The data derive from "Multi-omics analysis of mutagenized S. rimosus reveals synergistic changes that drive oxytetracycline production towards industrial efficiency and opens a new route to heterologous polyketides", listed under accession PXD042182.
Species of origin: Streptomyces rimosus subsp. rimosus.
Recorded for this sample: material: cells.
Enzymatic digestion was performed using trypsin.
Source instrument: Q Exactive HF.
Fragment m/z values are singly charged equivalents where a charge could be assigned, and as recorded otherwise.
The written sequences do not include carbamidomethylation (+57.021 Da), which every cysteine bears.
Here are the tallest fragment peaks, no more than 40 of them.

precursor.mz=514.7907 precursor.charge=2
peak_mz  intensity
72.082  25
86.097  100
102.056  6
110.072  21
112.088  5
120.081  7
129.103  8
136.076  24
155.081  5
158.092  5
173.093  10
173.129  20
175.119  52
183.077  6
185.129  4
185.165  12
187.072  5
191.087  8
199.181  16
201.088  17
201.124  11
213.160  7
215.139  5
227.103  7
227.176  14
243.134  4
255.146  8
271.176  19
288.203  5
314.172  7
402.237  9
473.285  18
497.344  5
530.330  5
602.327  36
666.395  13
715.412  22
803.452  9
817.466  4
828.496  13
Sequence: EALLEAVQR (secure, 99%)
PTMs: none
Chemical formula: C44H77N13O15
Theoretical neutral mass: 1027.5662 Da
Error: +0.6 ppm
Intensity explained: 63%
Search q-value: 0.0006
From protein: RsbT co-antagonist protein RsbRA (rsbRA, A0ABY3ZD38)
Residues: 107-115
Protein's organism: Streptomyces rimosus
Measured neutral mass: 1027.567 Da
Order taken from the database: E1-A2, A6-Q8
Peaks accounted for: 86.10: Imm-L/I | 175.12: y1 | 602.33: y5 | 72.08: Imm-V | 715.41: y6 | 473.29: y4 | 201.09: b2 | 199.18: internal LL-CO | 227.18: internal LL | 828.50: y7 | 173.09: a2 | 314.17: b3 | 183.08: b2-H2O | 102.06: a1 | 112.09: Imm-R-NH3 | 215.14: internal LE-CO | 158.09: y1-NH3 | 185.13: internal AL | 243.13: internal LE